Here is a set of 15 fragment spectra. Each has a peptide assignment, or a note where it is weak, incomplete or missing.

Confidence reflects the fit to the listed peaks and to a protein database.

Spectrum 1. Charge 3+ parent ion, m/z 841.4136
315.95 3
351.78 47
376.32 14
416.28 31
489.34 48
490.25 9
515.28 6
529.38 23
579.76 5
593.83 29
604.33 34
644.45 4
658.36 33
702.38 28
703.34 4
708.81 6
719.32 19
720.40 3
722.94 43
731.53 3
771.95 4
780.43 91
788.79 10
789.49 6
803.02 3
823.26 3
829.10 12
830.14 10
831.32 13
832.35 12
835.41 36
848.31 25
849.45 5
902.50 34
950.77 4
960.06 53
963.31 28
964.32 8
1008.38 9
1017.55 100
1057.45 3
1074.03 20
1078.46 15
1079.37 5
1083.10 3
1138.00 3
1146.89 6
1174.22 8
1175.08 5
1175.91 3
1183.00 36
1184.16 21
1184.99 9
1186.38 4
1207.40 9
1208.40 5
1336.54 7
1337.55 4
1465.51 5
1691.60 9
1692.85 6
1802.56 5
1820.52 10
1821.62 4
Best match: (tmt)-K(tmt)DEPEEEEDDEDDLK(tmt)
P(correct): 0.99
Other possibilities: nothing close
Mass error: +1.0 ppm | Bond coverage: 12 of 14 | From protein: Serine/threonine-protein kinase WNK2 (Wnk2, Q3UH66) | Organism: Mus musculus
Labelled peaks:
351.78,b2^2+
376.32,y1
416.28,b3^2+
489.34,y2
490.25,y2 isotope
529.38,b5^2+
593.83,b6^2+
604.33,y3
658.36,b7^2+
702.38,b2
703.34,b2 isotope
719.32,y4
720.40,y4 isotope
722.94,b8^2+
780.43,b9^2+
788.79,y11-18^2+
829.10,b10-18^2+
831.32,b3 or y5-17
835.41,p-18^3+
848.31,y5
849.45,y5 isotope
902.50,b11^2+
950.77,b12-18^2+
960.06,b12^2+
963.31,y6
964.32,y6 isotope
1008.38,b13-18^2+
1017.55,b13^2+
1057.45,b5
1074.03,b14^2+
1078.46,y7
1079.37,y7 isotope
1186.38,b6
1207.40,y8
1208.40,y8 isotope
1336.54,y9
1337.55,y9 isotope
1465.51,y10
1691.60,y12
1820.52,y13
1821.62,y13 isotope

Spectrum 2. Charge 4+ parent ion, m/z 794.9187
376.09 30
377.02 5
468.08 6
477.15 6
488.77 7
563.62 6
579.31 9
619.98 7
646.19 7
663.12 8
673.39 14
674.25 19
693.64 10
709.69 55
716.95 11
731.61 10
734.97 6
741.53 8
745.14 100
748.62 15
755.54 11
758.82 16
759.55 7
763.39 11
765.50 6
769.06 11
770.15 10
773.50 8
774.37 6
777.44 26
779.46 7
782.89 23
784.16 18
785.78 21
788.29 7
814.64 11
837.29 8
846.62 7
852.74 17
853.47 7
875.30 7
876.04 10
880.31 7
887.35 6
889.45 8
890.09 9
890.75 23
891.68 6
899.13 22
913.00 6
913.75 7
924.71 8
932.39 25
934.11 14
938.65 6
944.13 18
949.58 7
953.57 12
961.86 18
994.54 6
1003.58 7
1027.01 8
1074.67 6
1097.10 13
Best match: (tmt)-NLLDIDAPVTVC(cam)GDIHGQFFDLMK(tmt)
P(correct): 0.60
Other possibilities: nothing close
Labelled peaks:
376.09,y1
377.02,y1 isotope
579.31,y7^2+
755.54,y18^3+
890.09,y13-18^2+
899.13,y13^2+
1074.67,b18^2+
1097.10,y17^2+

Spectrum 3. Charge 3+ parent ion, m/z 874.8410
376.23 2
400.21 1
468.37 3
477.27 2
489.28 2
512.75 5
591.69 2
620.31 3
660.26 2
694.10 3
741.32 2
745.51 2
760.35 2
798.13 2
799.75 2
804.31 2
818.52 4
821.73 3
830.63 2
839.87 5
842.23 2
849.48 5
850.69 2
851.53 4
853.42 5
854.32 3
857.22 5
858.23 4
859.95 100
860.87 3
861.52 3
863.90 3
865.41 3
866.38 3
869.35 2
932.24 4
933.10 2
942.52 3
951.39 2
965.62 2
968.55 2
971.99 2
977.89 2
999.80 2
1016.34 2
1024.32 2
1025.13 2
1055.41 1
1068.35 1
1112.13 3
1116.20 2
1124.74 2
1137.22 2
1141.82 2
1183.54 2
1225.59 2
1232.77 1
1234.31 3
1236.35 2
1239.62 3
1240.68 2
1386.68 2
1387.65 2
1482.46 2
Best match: (tmt)-MTYQSIAIVFGPTLLK(tmt)PER
P(correct): 0.90
Other possibilities: nothing close
Mass error: -0.3 ppm | Bond coverage: 2 of 18 | From protein: Rho GTPase-activating protein 12 (Arhgap12, Q8C0D4) | Organism: Mus musculus
Labelled peaks:
620.31,y9^2+
694.10,y10^2+
1239.62,y9
1240.68,y9 isotope

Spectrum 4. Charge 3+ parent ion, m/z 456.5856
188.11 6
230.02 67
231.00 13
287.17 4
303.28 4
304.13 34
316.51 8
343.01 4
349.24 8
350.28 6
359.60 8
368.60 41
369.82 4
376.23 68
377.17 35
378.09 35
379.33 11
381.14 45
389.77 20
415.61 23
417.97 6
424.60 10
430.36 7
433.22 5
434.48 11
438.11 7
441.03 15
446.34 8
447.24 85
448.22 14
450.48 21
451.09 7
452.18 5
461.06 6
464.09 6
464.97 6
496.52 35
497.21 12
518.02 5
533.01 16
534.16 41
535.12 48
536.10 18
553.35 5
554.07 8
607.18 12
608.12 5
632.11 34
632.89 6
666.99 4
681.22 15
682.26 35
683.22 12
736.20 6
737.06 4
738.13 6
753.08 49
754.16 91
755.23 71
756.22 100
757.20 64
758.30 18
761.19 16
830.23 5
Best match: (tmt)-M(ox)GVVEC(cam)AK(tmt)
P(correct): 0.99
Other possibilities: nothing close
Mass error: -0.3 ppm | Bond coverage: 5 of 7 | From protein: Proliferation-associated protein 2G4 (Pa2g4, P50580) | Organism: Mus musculus
Labelled peaks:
304.13,y3^2+
316.51,b4^2+
359.60,y4-18^2+
368.60,y4^2+
376.23,y1
381.14,b5^2+
447.24,y2
448.22,y2 isotope
450.48,p-18^3+
461.06,b6^2+
497.21,b7^2+
533.01,b3
607.18,y3
608.12,y3 isotope
632.11,b4
736.20,y4
761.19,b5

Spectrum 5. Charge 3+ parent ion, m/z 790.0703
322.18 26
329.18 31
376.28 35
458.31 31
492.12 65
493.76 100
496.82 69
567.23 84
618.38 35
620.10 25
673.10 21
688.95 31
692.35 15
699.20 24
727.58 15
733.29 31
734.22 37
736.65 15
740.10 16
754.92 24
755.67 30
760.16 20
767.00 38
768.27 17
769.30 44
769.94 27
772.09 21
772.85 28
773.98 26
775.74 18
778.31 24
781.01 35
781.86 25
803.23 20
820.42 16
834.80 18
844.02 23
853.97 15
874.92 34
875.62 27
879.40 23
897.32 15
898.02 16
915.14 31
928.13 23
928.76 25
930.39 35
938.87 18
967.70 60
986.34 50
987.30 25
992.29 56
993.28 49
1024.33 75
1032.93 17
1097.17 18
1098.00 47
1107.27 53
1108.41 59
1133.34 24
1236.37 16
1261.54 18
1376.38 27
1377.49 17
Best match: (tmt)-VPSC(cam)LEAFQDPQFQGLFR
P(correct): 0.99
Other possibilities: nothing close
Mass error: +0.3 ppm | Bond coverage: 14 of 17
Labelled peaks:
322.18,y2
329.18,b1
492.12,y4
496.82,y8^2+
618.38,y10^2+
620.10,y5
673.10,b4
688.95,b10^2+
727.58,y12^2+
767.00,y6
768.27,b5-18
874.92,b13^2+
897.32,b6-18
915.14,b6
928.76,y15^2+
938.87,b14^2+
967.70,b15^2+
986.34,b7
987.30,b7 isotope
992.29,y8
1024.33,b16^2+
1098.00,b17^2+
1107.27,y9
1133.34,b8
1261.54,b9
1376.38,b10
1377.49,b10 isotope

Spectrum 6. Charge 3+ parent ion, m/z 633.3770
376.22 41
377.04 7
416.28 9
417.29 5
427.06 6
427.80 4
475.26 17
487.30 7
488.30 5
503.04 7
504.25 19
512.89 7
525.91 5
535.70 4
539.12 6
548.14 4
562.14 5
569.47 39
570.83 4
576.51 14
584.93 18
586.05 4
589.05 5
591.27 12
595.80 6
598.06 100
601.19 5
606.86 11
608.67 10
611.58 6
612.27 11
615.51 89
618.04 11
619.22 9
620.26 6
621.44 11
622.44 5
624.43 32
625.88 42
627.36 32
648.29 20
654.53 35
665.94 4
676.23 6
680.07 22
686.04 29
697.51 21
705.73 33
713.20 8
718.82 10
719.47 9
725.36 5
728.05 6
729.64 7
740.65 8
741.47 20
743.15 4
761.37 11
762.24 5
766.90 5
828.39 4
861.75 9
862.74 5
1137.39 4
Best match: (tmt)-YVASAVFGLIGSQK(tmt)
P(correct): 0.99
Other possibilities: nothing close
Mass error: +0.7 ppm | Bond coverage: 6 of 13 | From protein: WD repeat-containing protein 3 (Wdr3, Q8BHB4) | Organism: Mus musculus
Labelled peaks:
376.22,y1
377.04,y1 isotope
475.26,b7-18^2+
504.25,y2
512.89,b8^2+
569.47,b9^2+
591.27,y3
625.88,b10^2+
627.36,p-18^3+
648.29,y4
654.53,b11^2+
761.37,y5
762.24,y5 isotope

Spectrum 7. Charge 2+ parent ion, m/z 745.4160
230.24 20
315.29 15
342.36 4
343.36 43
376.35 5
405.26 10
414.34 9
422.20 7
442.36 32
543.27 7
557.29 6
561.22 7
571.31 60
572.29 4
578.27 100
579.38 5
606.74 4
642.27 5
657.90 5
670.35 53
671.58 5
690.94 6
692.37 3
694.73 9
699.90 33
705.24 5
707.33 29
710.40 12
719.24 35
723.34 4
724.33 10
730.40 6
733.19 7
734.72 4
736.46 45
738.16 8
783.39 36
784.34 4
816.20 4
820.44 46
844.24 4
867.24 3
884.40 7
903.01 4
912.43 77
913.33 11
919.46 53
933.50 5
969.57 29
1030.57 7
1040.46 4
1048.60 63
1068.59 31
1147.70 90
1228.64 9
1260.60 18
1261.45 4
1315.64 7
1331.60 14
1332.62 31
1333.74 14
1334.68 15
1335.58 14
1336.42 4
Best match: (tmt)-LVEVLEGVC(cam)SR
P(correct): 0.99
Other possibilities: nothing close
Mass error: +0.1 ppm | Bond coverage: 10 of 10 | From protein: Protein disulfide isomerase Creld1 (Creld1, Q91XD7) | Organism: Mus musculus
Labelled peaks:
315.29,a1
343.36,b1
405.26,y3-17
414.34,a2
422.20,y3
442.36,b2
543.27,a3
561.22,y5-17
571.31,b3
572.29,b3 isotope
578.27,y5
579.38,y5 isotope
670.35,b4
707.33,y6
736.46,p-18^2+
783.39,b5
784.34,b5 isotope
820.44,y7
912.43,b6
913.33,b6 isotope
919.46,y8
969.57,b7
1030.57,y9-18
1048.60,y9
1068.59,b8
1147.70,y10
1228.64,b9
1315.64,b10

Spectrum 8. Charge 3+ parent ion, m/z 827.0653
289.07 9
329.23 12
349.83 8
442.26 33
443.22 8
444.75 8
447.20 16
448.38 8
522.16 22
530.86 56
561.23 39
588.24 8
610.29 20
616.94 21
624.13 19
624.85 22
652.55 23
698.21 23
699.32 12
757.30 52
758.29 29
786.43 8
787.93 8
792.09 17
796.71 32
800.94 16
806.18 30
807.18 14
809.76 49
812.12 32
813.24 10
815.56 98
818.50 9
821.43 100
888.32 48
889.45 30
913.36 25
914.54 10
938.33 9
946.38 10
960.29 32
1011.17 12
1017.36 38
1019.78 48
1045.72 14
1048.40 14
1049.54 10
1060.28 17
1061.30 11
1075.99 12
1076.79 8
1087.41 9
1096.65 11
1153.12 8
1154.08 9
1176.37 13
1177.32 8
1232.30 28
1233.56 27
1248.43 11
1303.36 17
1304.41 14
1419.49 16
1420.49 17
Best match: (tmt)-VIPAFMC(cam)QAGDFTNHNGTGGR
P(correct): 0.99
Other possibilities: nothing close
Mass error: +0.2 ppm | Bond coverage: 18 of 20 | From protein: Peptidyl-prolyl cis-trans isomerase F, mitochondrial (Ppif, Q99KR7) | Organism: Mus musculus
Labelled peaks:
289.07,y3
329.23,b1
349.83,y7^2+
442.26,b2
443.22,b2 isotope
447.20,y5
530.86,y10^2+
561.23,y6
588.24,y11^2+
610.29,b4
616.94,y12^2+
624.13,y17^3+ or b9^2+
652.55,y13^2+ or b10^2+
698.21,y7
699.32,y7 isotope
757.30,b5
758.29,b5 isotope
796.71,y15^2+
812.12,y8
813.24,y8 isotope
888.32,b6
889.45,b6 isotope
913.36,y9
914.54,y9 isotope
960.29,b15^2+
1017.36,b16^2+
1019.78,y19^2+
1045.72,b17^2+
1048.40,b7
1049.54,b7 isotope
1060.28,y10
1061.30,y10 isotope
1075.99,y20^2+
1153.12,b20^2+
1176.37,b8
1177.32,b8 isotope
1232.30,y12
1303.36,y13
1419.49,b11
1420.49,b11 isotope

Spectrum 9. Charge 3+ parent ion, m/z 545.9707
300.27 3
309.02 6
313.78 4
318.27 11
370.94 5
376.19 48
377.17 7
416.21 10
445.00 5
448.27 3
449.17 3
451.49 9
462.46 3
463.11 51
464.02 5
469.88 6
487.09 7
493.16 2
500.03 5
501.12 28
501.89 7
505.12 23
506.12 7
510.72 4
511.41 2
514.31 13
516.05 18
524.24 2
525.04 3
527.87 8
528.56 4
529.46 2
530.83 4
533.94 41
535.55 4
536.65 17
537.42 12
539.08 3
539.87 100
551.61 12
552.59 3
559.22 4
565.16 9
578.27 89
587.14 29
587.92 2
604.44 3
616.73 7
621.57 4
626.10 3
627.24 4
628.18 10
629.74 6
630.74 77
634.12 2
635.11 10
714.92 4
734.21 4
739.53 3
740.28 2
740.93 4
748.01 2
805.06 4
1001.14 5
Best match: (tmt)-QSDTSGPVTASK(tmt)
P(correct): 0.99
Other possibilities: nothing close
Mass error: +1.3 ppm | Bond coverage: 6 of 11 | From protein: Huntingtin (Htt, P42859) | Organism: Mus musculus
Labelled peaks:
318.27,y4^2+
376.19,y1
377.17,y1 isotope
416.21,y6^2+
451.49,b7^2+
463.11,y2
464.02,y2 isotope
501.12,b8^2+
516.05,y3-18
533.94,y3
539.87,p-18^3+
551.61,b9^2+
578.27,b10-18^2+
587.14,b10^2+ or y10-18^2+
630.74,b11^2+
635.11,y4
734.21,y5
805.06,b6

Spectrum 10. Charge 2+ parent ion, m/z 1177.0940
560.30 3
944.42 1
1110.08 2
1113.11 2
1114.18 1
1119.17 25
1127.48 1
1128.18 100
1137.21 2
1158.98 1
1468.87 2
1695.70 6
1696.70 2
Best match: (tmt)-GEATAERPGEAAVASS(ph)PSK(tmt)
P(correct): 0.50
Other possibilities: (tmt)-GEATAERPGEAAVAS(ph)SPSK(tmt) [0.10]
Too few site-determining ions to place the modification firmly.
Labelled peaks for the leading candidate:
944.42,b7
1128.18,p-98^2+
1695.70,b16-98
1696.70,b16-98 isotope

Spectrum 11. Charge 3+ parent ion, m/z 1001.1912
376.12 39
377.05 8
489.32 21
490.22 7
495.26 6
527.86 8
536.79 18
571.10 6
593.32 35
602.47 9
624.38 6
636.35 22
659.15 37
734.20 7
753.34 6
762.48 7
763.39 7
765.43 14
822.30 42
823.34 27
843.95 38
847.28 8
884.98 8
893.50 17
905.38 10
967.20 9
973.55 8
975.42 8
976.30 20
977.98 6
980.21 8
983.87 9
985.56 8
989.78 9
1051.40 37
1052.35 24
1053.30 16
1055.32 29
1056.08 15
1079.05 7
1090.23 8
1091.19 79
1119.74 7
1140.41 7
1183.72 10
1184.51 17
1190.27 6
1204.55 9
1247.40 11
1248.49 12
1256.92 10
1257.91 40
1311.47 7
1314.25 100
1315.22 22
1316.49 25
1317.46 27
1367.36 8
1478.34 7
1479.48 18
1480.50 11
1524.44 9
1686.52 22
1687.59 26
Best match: (tmt)-GQGVYLGM(ox)PGC(cam)LPAYDALAGEFIK(tmt)
P(correct): 0.90
Other possibilities: nothing close
Mass error: +0.8 ppm | Bond coverage: 12 of 23 | From protein: Endoplasmic reticulum resident protein 29 (Erp29, P57759) | Organism: Mus musculus
Labelled peaks:
376.12,y1
377.05,y1 isotope
489.32,y2
490.22,y2 isotope
571.10,b4
636.35,y3
734.20,b5
753.34,y12-18^2+
762.48,y12^2+
765.43,y4
822.30,y5
823.34,y5 isotope
847.28,b6
893.50,y6
905.38,b15^2+
976.30,y16^2+
1051.40,b8
1052.35,b8 isotope
1055.32,b18^2+
1183.72,b21^2+
1256.92,b22^2+ or y21-18^2+

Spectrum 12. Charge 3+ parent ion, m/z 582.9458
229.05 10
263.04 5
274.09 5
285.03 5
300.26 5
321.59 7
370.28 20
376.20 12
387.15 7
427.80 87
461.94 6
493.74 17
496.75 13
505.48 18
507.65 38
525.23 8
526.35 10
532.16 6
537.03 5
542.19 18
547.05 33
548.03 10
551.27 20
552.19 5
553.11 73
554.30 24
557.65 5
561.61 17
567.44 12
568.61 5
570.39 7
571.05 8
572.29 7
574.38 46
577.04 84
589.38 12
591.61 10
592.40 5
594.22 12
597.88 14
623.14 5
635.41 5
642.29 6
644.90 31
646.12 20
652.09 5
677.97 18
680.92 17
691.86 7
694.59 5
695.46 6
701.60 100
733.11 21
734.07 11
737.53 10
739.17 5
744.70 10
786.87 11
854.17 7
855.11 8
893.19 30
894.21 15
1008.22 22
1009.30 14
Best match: (tmt)-EGHWDC(cam)SVC(cam)LVR
P(correct): 0.99
Other possibilities: nothing close
Mass error: -1.4 ppm | Bond coverage: 10 of 11 | From protein: E3 SUMO-protein ligase RanBP2 (Ranbp2, Q9ERU9) | Organism: Mus musculus
Labelled peaks:
387.15,y3
427.80,b5^2+
507.65,b6^2+
542.19,b7-18^2+
547.05,y4
548.03,y4 isotope
551.27,b7^2+
553.11,b3
554.30,b3 isotope
577.04,p-18^3+
591.61,b8-18^2+
597.88,y9^2+
646.12,y5
680.92,b9^2+
694.59,y11^2+
733.11,y6
734.07,y6 isotope
737.53,b10^2+
739.17,b4
786.87,b11^2+
854.17,b5
893.19,y7
894.21,y7 isotope
1008.22,y8
1009.30,y8 isotope

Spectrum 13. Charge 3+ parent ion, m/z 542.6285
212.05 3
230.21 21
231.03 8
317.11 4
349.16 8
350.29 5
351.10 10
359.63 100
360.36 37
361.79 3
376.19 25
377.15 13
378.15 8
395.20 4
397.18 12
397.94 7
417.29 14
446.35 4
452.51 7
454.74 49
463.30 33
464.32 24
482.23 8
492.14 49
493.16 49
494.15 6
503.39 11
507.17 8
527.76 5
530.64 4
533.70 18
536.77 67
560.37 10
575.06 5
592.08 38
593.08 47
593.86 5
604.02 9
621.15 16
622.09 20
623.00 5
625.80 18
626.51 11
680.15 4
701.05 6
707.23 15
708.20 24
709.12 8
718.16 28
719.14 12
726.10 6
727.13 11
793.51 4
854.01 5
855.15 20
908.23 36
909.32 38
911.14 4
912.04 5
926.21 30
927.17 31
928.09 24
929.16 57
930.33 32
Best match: (tmt)-SPPPNADPNMK(tmt)
P(correct): 0.99
Other possibilities: nothing close
Mass error: -0.7 ppm | Bond coverage: 7 of 10 | From protein: Far upstream element-binding protein 1 (Fubp1, Q91WJ8) | Organism: Mus musculus
Labelled peaks:
317.11,b1
359.63,y4^2+
361.79,b5^2+
376.19,y1
397.18,b6^2+
417.29,y5^2+
452.51,y6^2+
454.74,b7^2+
493.16,b3-18
494.15,b3-18 isotope
503.39,b8^2+
507.17,y2
536.77,p-18^3+
560.37,b9^2+
621.15,y3
625.80,b10^2+
718.16,y4
719.14,y4 isotope
908.23,b7

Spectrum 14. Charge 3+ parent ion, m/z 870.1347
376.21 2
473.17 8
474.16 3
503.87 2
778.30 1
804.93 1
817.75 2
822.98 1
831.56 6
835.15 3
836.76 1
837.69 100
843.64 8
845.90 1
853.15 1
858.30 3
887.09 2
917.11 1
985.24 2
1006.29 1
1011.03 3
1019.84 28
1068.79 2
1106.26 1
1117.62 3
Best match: (tmt)-TSPAGGTWSSVVSGVPRLS(ph)PK(tmt)
P(correct): 0.50
Other possibilities: nothing close
Labelled peaks:
376.21,y1
473.17,y2
474.16,y2 isotope
837.69,p-98^3+
985.24,b18^2+
1019.84,b19-98^2+

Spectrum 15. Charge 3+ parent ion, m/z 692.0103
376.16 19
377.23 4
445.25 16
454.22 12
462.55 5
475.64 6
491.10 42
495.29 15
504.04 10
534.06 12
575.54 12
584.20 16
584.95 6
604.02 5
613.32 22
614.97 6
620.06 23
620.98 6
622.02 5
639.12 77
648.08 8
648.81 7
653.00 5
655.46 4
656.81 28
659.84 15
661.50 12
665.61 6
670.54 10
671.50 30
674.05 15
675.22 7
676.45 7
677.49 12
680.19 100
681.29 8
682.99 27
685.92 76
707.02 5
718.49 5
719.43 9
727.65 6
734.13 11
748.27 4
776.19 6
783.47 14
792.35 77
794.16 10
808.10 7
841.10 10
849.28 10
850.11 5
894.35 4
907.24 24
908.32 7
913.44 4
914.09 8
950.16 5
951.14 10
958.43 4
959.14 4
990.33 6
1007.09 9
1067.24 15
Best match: (tmt)-YQVSSLC(cam)GTDNEDK(tmt)
P(correct): 0.99
Other possibilities: nothing close
Mass error: +0.0 ppm | Bond coverage: 9 of 13 | From protein: Zinc finger MYM-type protein 2 (Zmym2, Q9CU65) | Organism: Mus musculus
Labelled peaks:
376.16,y1
377.23,y1 isotope
491.10,y2
504.04,y7^2+ or b2-17
534.06,b7^2+
584.20,y8^2+
613.32,b9^2+
620.06,y3 or b3
670.54,b10^2+
685.92,p-18^3+
707.02,b4
734.13,y4
776.19,b5-18
792.35,b12^2+
794.16,b5
849.28,y5
850.11,y5 isotope
907.24,b6
908.32,b6 isotope
950.16,y6
1007.09,y7
1067.24,b7

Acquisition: The sample comes from Mus musculus. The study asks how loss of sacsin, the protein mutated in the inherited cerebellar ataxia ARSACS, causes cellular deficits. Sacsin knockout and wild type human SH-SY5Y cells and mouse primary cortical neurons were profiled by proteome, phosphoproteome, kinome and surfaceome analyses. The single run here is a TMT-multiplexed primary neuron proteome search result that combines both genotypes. The protease here was trypsin. Fragment ions were generated by CID. Fragments were measured at unit resolution, so match them within 0.5 m/z.